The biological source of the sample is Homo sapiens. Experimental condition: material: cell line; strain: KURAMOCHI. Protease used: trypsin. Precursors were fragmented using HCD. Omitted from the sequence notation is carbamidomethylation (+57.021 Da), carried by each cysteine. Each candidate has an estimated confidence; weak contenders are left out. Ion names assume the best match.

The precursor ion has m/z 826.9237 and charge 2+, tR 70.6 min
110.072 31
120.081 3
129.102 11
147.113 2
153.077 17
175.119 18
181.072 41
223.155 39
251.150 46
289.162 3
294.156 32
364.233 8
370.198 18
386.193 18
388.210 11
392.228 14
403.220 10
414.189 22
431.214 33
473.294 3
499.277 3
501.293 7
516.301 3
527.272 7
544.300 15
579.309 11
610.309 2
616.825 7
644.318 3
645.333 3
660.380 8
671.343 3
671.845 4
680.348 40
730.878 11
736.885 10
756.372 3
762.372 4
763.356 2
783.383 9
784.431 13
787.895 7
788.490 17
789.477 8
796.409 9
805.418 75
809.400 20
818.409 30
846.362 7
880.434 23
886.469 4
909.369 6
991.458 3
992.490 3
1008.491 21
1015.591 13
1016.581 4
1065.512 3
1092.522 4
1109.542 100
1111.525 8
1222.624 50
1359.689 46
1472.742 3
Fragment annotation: Imm-H 110.072 | a1 153.077 | y1 175.119 | b1 181.072 | internal-IH-CO 223.155 | internal-IH 251.150 | b2 294.156 | internal-IHI 364.233 | a3 403.220 | b3 431.214 | a4 516.301 | b4 544.300 | y5 579.309 | y12-H2O++ 671.343 | y12-H2O++ isotope 671.845 | y12++ 680.348 | y13++ 736.885 | b6-NH3 756.372 | y7 809.400 | prec-NH3++ 818.409 | y8 880.434 | y9-NH3 991.458 | y9 1008.491 | y10-NH3 1092.522 | y10 1109.542 | y11 1222.624 | y12 1359.689
Potential peptides:
1. [Carbamyl]-HIHITQATETTTTR [99%]
Formula: C68H113N23O25; Precursor error: +3.1 ppm; Matched intensity: 65%; Cleavages seen: 9 of 13; Order not shown by the fragments: T8-E9